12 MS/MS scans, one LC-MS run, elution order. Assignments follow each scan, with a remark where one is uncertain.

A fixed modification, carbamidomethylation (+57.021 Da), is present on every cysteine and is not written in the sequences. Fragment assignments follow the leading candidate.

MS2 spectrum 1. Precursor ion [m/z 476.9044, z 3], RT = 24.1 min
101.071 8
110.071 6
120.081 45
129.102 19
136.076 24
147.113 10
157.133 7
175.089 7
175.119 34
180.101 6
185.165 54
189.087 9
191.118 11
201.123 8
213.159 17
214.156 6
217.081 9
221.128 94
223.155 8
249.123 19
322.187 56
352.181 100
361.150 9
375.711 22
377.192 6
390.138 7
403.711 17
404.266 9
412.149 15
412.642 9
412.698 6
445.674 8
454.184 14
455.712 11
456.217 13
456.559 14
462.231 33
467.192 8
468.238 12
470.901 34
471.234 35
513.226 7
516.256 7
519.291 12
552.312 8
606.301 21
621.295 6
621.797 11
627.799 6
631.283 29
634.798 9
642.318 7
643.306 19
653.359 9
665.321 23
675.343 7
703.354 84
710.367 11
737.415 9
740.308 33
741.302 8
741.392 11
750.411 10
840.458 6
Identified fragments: 175.119 (y1), 404.266 (y3), 519.291 (y4), 621.797 (y10(2+)), 665.321 (y11(2+)), 627.799 (b11(2+)), 470.901 (p-H2O(3+)), 471.234 (p-NH3(3+)), 101.071 (immonium Q)
Possible identities:
1) VSLTTQLEDTKR with a calcium ion in place of two protons (+37.947 Da); the site is not settled 30%

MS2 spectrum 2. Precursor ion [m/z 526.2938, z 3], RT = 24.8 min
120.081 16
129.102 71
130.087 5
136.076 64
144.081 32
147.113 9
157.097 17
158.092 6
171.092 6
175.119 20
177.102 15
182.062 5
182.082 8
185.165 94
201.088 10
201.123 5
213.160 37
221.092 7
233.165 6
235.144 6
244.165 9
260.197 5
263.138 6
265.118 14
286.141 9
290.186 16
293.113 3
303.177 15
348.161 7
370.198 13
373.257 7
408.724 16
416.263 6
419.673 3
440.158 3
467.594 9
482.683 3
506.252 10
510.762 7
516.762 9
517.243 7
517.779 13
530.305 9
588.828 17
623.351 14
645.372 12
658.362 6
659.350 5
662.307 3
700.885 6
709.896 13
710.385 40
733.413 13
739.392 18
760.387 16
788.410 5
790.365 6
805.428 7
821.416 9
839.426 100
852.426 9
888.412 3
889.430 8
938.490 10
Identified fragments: 175.119 (y1), 303.177 (y3), 416.263 (y4), 530.305 (y5), 658.362 (y6), 805.428 (y7), 588.828 (y10(2+)), 645.372 (y11(2+)), 709.896 (y12(2+)), 157.097 (b2), 286.141 (b3), 700.885 (b13(2+)), 158.092 (y1-NH3), 788.410 (y7-NH3), 129.102 (a2), 120.081 (immonium F)
Possible identities:
1) GVELKDKFQNIGAR picked at isotope +2 99%
Modified residues: none
Bonds covered: 9 of 13
Protein match: Heat shock protein 60 (PSYICH_LOCUS5793, A0A9P0CME0)
Protein's organism: Psylliodes chrysocephalus
Order not shown by the fragments: G1-V2, K5-K7, G12-A13

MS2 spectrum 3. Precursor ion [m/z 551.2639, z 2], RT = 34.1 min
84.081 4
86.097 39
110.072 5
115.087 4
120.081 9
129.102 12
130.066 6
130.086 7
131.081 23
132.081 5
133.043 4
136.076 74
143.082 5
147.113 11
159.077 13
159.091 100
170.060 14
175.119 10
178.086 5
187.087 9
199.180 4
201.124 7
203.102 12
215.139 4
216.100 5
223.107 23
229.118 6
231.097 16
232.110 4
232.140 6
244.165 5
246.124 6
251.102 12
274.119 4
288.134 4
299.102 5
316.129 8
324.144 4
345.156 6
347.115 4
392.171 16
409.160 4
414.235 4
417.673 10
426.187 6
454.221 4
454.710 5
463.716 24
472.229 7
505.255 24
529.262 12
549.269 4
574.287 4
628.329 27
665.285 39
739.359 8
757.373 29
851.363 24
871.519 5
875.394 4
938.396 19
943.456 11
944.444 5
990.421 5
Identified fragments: 147.113 (y1), 414.235 (y4), 529.262 (y5), 628.329 (y6), 757.373 (y7), 943.456 (y8), 472.229 (y8(2+)), 159.077 (b2), 345.156 (b3), 129.102 (y1-H2O), 130.086 (y1-NH3), 739.359 (y7-H2O), 463.716 (y8-NH3(2+)), 938.396 (b9-NH3), 131.081 (a2), 201.124 (EV-CO internal), 229.118 (EV internal), 288.134 (WE-CO internal), 316.129 (WE internal), 84.081 (immonium K-NH3), 86.097 (immonium L/I), 159.091 (immonium W)
Possible identities:
1) SAWEVDN(-nh3)GIK 70%

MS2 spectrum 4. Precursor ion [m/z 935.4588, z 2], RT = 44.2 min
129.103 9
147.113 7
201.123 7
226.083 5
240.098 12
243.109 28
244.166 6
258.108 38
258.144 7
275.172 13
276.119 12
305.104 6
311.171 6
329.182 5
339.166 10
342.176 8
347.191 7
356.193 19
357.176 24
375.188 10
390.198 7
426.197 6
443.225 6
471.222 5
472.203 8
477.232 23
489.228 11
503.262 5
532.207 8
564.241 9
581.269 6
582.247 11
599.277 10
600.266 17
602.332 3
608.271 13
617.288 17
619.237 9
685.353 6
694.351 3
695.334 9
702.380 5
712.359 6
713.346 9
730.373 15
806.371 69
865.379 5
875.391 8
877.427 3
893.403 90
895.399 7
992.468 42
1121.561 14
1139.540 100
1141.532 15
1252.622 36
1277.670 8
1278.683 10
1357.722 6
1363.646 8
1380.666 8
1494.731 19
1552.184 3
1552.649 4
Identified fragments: 147.113 (y1), 275.172 (y2), 390.198 (y3), 477.232 (y4), 608.271 (y5), 806.371 (y7), 893.403 (y8), 992.468 (y9), 1139.540 (y10), 1252.622 (y11), 1494.731 (y13), 276.119 (b3), 375.188 (b4), 489.228 (b5), 617.288 (b6), 730.373 (b7), 129.103 (y1-H2O), 258.144 (y2-NH3), 875.391 (y8-H2O), 1363.646 (y12-NH3), 258.108 (b3-H2O), 357.176 (b4-H2O), 471.222 (b5-H2O), 472.203 (b5-NH3), 599.277 (b6-H2O), 600.266 (b6-NH3), 712.359 (b7-H2O), 713.346 (b7-NH3), 347.191 (a4), 702.380 (a7), 201.123 (TV internal), 243.109 (NQ internal), 342.176 (VNQ internal), 356.193 (NQI internal), 443.225 (TVNQ internal), 503.262 (NQIF internal), 532.207 (PTMSD internal)
Possible identities:
1) SSTVNQIFVSPTMSDQK picked at isotope +1 99%
Modified residues: none
Bonds covered: 13 of 16
Protein match: Vitellogenin (PSYICH_LOCUS4678, A0A9P0GB72)
Protein's organism: Psylliodes chrysocephalus
Order not shown by the fragments: S1-T3, P11-T12

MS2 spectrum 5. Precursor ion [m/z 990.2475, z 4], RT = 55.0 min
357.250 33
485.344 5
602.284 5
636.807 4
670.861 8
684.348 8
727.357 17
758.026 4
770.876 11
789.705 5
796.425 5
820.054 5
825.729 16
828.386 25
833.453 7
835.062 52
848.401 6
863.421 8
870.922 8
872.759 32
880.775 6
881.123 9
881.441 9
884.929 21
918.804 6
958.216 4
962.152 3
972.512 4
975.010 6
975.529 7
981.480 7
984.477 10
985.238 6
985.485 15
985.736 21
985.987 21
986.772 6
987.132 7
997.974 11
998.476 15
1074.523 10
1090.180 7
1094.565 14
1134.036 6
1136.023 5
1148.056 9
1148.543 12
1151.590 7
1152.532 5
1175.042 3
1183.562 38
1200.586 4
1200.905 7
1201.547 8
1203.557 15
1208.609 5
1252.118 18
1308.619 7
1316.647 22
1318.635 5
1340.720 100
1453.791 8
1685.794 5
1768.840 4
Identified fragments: 357.250 (y3), 485.344 (y4), 1340.720 (y11), 670.861 (y11(2+)), 1453.791 (y12), 1094.565 (y18(2+)), 1208.609 (y20(2+)), 1252.118 (y21(2+)), 880.775 (y22(3+)), 796.425 (b7), 1074.523 (b9), 1203.557 (b10), 602.284 (b10(2+)), 1316.647 (b11), 727.357 (b12(2+)), 770.876 (b13(2+)), 828.386 (b14(2+)), 1768.840 (b15), 884.929 (b15(2+)), 997.974 (b17(2+)), 1148.056 (b19(2+)), 1183.562 (b20(2+)), 835.062 (b21(3+)), 1308.619 (b22(2+)), 872.759 (b22(3+)), 1200.586 (b30(3+)), 972.512 (y16-H2O(2+)), 1175.042 (b20-NH3(2+)), 985.238 (p-H2O(4+)), 985.485 (p-NH3(4+)), 985.736 (p-NH3(4+) M+1), 985.987 (p-NH3(4+) M+2), 998.476 (b17(2+) M+1)
Possible identities:
1) AQITRPEYDEIHSDLPEWNAHIPEDQLSWKPLK picked at isotope +2 90%
Modified residues: none
Bonds covered: 15 of 32
Protein match: Vitellogenin (PSYICH_LOCUS4678, A0A9P0GB72)
Protein's organism: Psylliodes chrysocephalus
Order not shown by the fragments: A1-E7, Y8-D9, P16-E17, W18-N19, P23-W29, P31-K33

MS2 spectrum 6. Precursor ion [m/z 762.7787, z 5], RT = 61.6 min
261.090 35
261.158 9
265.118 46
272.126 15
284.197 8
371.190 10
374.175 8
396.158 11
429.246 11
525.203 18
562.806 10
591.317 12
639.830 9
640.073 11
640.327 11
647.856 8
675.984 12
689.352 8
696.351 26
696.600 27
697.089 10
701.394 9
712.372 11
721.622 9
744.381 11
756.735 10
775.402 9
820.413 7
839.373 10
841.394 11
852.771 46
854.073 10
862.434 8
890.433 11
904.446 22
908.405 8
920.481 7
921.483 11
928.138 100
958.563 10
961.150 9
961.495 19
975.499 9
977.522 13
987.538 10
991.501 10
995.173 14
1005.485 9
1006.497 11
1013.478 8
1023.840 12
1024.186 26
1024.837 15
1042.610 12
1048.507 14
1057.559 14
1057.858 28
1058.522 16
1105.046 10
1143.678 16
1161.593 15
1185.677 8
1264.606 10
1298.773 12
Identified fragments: 689.352 (y11(2+)), 904.446 (y15(2+)), 1048.507 (y17(2+)), 1105.046 (y18(2+)), 1161.593 (y19(2+)), 820.413 (y20(3+)), 852.771 (y21(3+)), 928.138 (y23(3+)), 961.150 (y24(3+)), 1023.840 (y26(3+)), 265.118 (b2), 396.158 (b3), 525.203 (b4), 374.175 (MEI internal)
Possible identities:
1) TYMEITSTVPEPHLICKPFADAEEIYRPMVNR picked at isotope +2 90%
Modified residues: only the fixed ones
Bonds covered: 13 of 31
Protein match: Xylulose kinase (PSYICH_LOCUS7459, A0A9P0CWN6)
Protein's organism: Psylliodes chrysocephalus
Order not shown by the fragments: T1-Y2, I5-T6, S7-T8, P10-E11, C16-K17, P18-D21, A22-R32

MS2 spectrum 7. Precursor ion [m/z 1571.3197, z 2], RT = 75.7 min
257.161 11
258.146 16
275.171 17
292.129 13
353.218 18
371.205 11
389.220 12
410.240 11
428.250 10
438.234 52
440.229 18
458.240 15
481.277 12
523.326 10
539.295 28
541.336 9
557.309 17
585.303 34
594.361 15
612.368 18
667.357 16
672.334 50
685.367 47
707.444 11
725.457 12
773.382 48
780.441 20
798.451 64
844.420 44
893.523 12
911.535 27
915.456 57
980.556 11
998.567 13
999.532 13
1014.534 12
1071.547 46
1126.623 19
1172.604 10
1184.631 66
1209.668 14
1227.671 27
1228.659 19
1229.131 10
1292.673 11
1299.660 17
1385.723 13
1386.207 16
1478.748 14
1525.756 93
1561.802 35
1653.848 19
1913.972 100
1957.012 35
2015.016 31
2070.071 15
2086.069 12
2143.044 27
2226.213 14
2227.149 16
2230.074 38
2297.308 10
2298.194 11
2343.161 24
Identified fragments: 275.171 (y2), 438.234 (y3), 585.303 (y4), 672.334 (y5), 773.382 (y6), 844.420 (y7), 915.456 (y8), 1014.534 (y9), 1071.547 (y10), 1184.631 (y11), 1299.660 (y12), 1525.756 (y14), 1653.848 (y15), 1913.972 (y17), 2015.016 (y18), 2086.069 (y19), 2343.161 (y22), 1292.673 (y24(2+)), 1385.723 (y26(2+)), 1478.748 (y27(2+)), 371.205 (b3), 458.240 (b4), 557.309 (b5), 685.367 (b6), 798.451 (b7), 911.535 (b8), 998.567 (b9), 1126.623 (b11), 1227.671 (b12), 1957.012 (b18), 2070.071 (b19), 257.161 (y2-H2O), 258.146 (y2-NH3), 440.229 (b4-H2O), 539.295 (b5-H2O), 667.357 (b6-H2O), 780.441 (b7-H2O), 893.523 (b8-H2O), 980.556 (b9-H2O), 1209.668 (b12-H2O), 1561.802 (p-H2O(2+)), 292.129 (YQ internal), 389.220 (PYK internal), 428.250 (SVQI internal)
Possible identities:
1) LAWSVQILSGATPYKPEDIGVAATSFYQK picked at isotope +1 99%
Modified residues: none
Bonds covered: 24 of 28
Protein match: Fatty acid synthase (PSYICH_LOCUS15116, A0A9P0DBQ1)
Protein's organism: Psylliodes chrysocephalus
Order not shown by the fragments: L1-A2, P13-Y14, P16-E17, Q28-K29

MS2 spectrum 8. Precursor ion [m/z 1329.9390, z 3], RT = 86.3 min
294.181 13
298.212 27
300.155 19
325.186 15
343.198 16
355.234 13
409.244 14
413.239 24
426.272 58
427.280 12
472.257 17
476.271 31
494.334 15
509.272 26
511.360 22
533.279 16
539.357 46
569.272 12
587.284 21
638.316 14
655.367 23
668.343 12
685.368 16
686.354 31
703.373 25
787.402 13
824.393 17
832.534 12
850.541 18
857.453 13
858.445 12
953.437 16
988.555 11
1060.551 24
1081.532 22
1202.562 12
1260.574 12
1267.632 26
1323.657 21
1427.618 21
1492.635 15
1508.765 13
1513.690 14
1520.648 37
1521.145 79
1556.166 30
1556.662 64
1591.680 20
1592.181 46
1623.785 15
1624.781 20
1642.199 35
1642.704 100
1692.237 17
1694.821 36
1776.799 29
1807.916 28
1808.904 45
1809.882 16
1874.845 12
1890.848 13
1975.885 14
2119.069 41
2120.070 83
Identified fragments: 294.181 (y2), 509.272 (y4), 638.316 (y5), 824.393 (y6), 953.437 (y7), 1081.532 (y8), 1267.632 (y10), 1513.690 (y12), 1874.845 (y15), 1975.885 (y16), 1202.562 (y20(2+)), 1427.618 (y24(2+)), 1520.648 (y26(2+)), 1556.166 (y27(2+)), 1591.680 (y28(2+)), 1642.199 (y29(2+)), 343.198 (b4), 703.373 (b7), 325.186 (b4-H2O), 472.257 (b5-H2O), 587.284 (b6-NH3), 685.368 (b7-H2O), 686.354 (b7-NH3), 787.402 (b8-NH3), 857.453 (b9-H2O), 858.445 (b9-NH3), 1521.145 (y26(2+) M+1), 1556.662 (y27(2+) M+1), 1592.181 (y28(2+) M+1), 1642.704 (y29(2+) M+1)
Possible identities:
1) GLATFNVTAAGEGYDDLSDLTTMEMDSVKEWESQFK picked at isotope +2 90%
Modified residues: none
Bonds covered: 17 of 35
Protein match: Cytochrome b5 heme-binding domain-containing protein (PSYICH_LOCUS7240, A0A9P0GAU6)
Protein's organism: Psylliodes chrysocephalus
Order not shown by the fragments: G1-T4, F5-V7, G11-E12, G13-D16, L17-L20, T22-E24, M25-D26, S27-V28, S33-Q34, F35-K36

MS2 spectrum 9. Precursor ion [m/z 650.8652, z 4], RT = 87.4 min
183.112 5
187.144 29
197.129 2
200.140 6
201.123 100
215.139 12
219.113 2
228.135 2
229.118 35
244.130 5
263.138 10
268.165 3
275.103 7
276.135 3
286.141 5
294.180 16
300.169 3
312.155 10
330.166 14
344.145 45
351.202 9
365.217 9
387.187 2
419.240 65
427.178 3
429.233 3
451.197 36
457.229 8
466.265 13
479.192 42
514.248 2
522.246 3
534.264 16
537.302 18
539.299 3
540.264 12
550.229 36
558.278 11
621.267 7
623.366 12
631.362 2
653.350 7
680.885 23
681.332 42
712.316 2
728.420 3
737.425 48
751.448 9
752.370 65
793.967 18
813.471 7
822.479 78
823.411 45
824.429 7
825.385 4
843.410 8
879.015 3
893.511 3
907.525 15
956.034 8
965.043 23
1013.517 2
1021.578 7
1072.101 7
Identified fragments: 294.180 (y2), 365.217 (y3), 183.112 (y3(2+)), 466.265 (y4), 537.302 (y5), 822.479 (y8), 893.511 (y9), 623.366 (y12(2+)), 680.885 (y13(2+)), 737.425 (y14(2+)), 793.967 (y15(2+)), 879.015 (y17(2+)), 907.525 (y18(2+)), 965.043 (y19(2+)), 1021.578 (y20(2+)), 1072.101 (y21(2+)), 229.118 (b2), 344.145 (b3), 457.229 (b4), 558.278 (b5), 843.410 (b8), 1013.517 (b10), 728.420 (y14-H2O(2+)), 813.471 (y16-H2O(2+)), 956.034 (y19-H2O(2+)), 540.264 (b5-H2O), 653.350 (b6-H2O), 201.123 (a2), 429.233 (a4), 187.144 (IT-CO internal), 197.129 (PV internal), 215.139 (IT internal), 219.113 (AF internal), 228.135 (GLG internal), 244.130 (AAT internal), 268.165 (PVA internal), 286.141 (IDG internal), 312.155 (DIT-H2O internal), 330.166 (DIT internal), 387.187 (TIDG internal)
Possible identities:
1) DLDITIDGLGLIDRPVAATLATAFK picked at isotope +1 99%
Modified residues: none
Bonds covered: 17 of 24
Protein match: Uncharacterized protein (PSYICH_LOCUS2310, A0A9P0G453)
Protein's organism: Psylliodes chrysocephalus
Order not shown by the fragments: D1-L2, L9-G10, R14-V16, A18-L20, F24-K25

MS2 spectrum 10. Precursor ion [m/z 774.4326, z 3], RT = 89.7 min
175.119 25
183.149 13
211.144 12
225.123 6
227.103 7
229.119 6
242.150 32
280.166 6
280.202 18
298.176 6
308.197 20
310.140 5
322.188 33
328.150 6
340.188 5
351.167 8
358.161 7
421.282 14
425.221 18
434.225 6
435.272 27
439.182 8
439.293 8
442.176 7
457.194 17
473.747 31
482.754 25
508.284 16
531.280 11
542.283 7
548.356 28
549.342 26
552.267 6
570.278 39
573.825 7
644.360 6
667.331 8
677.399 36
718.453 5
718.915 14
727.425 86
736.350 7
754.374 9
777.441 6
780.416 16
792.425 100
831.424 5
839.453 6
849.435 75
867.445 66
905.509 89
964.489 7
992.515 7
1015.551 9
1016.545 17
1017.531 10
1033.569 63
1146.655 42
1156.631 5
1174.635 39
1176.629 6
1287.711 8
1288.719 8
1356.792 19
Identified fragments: 175.119 (y1), 322.188 (y2), 435.272 (y3), 548.356 (y4), 677.399 (y5), 792.425 (y6), 905.509 (y7), 1033.569 (y8), 1146.655 (y9), 573.825 (y9(2+)), 1356.792 (y11), 727.425 (y12(2+)), 211.144 (b2), 340.188 (b3), 570.278 (b5), 667.331 (b6), 780.416 (b7), 867.445 (b8), 1174.635 (b11), 1287.711 (b12), 1015.551 (y8-H2O), 1016.545 (y8-NH3), 508.284 (y8-H2O(2+)), 718.915 (y12-NH3(2+)), 552.267 (b5-H2O), 849.435 (b8-H2O), 1156.631 (b11-H2O), 183.149 (a2), 542.283 (a5), 839.453 (a8), 227.103 (PE internal), 229.119 (LD internal), 242.150 (LQ internal), 280.166 (PLS-H2O internal), 298.176 (PLS internal), 308.197 (PPI internal), 310.140 (PET-H2O internal), 328.150 (PET internal), 358.161 (LDE internal), 421.282 (PPIL internal), 457.194 (PETE internal), 549.342 (PPILQ internal), 1288.719 (b12 M+1)
Possible identities:
1) LPETEPLSPPILQLDEILFR picked at isotope +1 90%
2) PLETEPLSPPILQLDEILFR picked at isotope +1 5%
Modified residues: none
Bonds covered: 16 of 19
Protein match: ATP-binding cassette sub-family F member 3 (PSYICH_LOCUS12089, A0A9P0GGI9)
Protein's organism: Psylliodes chrysocephalus
Order not shown by the fragments: L1-P2, T4-E5, P10-I11

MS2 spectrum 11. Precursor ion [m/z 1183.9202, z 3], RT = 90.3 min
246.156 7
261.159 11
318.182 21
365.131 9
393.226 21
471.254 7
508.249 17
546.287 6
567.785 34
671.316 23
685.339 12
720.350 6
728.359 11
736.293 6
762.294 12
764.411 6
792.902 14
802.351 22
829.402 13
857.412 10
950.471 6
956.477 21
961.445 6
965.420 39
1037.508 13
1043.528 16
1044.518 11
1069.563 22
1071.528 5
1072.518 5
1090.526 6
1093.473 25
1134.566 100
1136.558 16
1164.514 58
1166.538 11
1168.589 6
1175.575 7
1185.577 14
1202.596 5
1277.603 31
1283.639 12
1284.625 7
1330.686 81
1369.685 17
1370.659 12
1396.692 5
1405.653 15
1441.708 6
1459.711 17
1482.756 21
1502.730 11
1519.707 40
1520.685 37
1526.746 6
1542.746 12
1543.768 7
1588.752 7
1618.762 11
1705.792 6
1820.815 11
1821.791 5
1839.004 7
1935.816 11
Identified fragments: 764.411 (y6), 950.471 (y8), 1037.508 (y9), 1134.566 (y10), 567.785 (y10(2+)), 1330.686 (y12), 1459.711 (y13), 1588.752 (y14), 471.254 (b4), 728.359 (b6), 857.412 (b7), 956.477 (b8), 1069.563 (b9), 1369.685 (b11), 685.339 (b11(2+)), 1482.756 (b12), 1441.708 (y13-H2O), 829.402 (a7), 318.182 (IFG internal)
Possible identities:
1) NKEVEQEVINWIFGCLEEPVPSGEFEDILK picked at isotope +2 90%
Modified residues: only the fixed ones
Bonds covered: 14 of 29
Protein match: Calponin-homology (CH) domain-containing protein (PSYICH_LOCUS6428, A0A9P0CT23)
Protein's organism: Psylliodes chrysocephalus
Order not shown by the fragments: N1-V4, E5-Q6, N10-W11, F13-L16, P19-V20, G23-E24, F25-K30

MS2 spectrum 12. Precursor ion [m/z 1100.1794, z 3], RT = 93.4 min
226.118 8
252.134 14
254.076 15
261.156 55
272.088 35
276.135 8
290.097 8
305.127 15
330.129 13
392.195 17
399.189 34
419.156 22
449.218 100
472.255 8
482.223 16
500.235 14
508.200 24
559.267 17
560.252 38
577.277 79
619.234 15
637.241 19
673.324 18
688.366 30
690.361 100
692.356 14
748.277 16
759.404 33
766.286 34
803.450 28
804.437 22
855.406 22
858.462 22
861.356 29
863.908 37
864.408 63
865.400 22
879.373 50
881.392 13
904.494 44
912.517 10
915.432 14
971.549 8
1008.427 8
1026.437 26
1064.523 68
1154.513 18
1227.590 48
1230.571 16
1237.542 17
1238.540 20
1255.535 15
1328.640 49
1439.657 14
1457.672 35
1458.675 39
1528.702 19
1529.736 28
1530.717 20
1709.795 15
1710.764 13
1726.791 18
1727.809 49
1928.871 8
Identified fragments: 261.156 (y2), 392.195 (y3), 449.218 (y4), 577.277 (y5), 690.361 (y6), 803.450 (y7), 904.494 (y8), 1064.523 (y9), 1227.590 (y10), 1328.640 (y11), 1457.672 (y12), 1528.702 (y13), 1726.791 (y15), 863.908 (y15(2+)), 290.097 (b3), 508.200 (b5), 637.241 (b6), 766.286 (b7), 879.373 (b8), 1026.437 (b9), 1154.513 (b10), 1255.535 (b11), 560.252 (y5-NH3), 673.324 (y6-NH3), 1439.657 (y12-H2O), 1709.795 (y15-NH3), 855.406 (y15-NH3(2+)), 272.088 (b3-H2O), 419.156 (b4-H2O), 619.234 (b6-H2O), 748.277 (b7-H2O), 861.356 (b8-H2O), 1008.427 (b9-H2O), 1237.542 (b11-H2O), 1238.540 (b11-NH3), 276.135 (FQ internal), 330.129 (AEE internal), 399.189 (PTAE internal), 500.235 (PTAET internal), 864.408 (y15(2+) M+1), 1458.675 (y12 M+1)
Possible identities:
1) DSSFAEELFQTISNPTAETYCTIIQGMNK picked at isotope +3 85%
2) DSSFAEELFQTISN(deam)PTAETYCTIIQGMNK picked at isotope +2 15%
Modified residues: only the fixed ones
Bonds covered: 21 of 28
Protein match: Small ribosomal subunit protein mS39 (PSYICH_LOCUS8783, A0A9P0GCA4)
Protein's organism: Psylliodes chrysocephalus
Order not shown by the fragments: D1-S3, F4-A5, I12-N14, P15-T16, N28-K29

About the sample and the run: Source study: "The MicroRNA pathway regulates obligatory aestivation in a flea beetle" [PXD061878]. Species of origin: Psylliodes chrysocephalus. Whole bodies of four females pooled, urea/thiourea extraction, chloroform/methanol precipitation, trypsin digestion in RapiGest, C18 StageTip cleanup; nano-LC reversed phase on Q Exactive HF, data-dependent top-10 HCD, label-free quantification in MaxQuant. Sample conditions: material: whole body, adult females (pool of 4). The protease here was trypsin. Spectra were acquired by HCD fragmentation.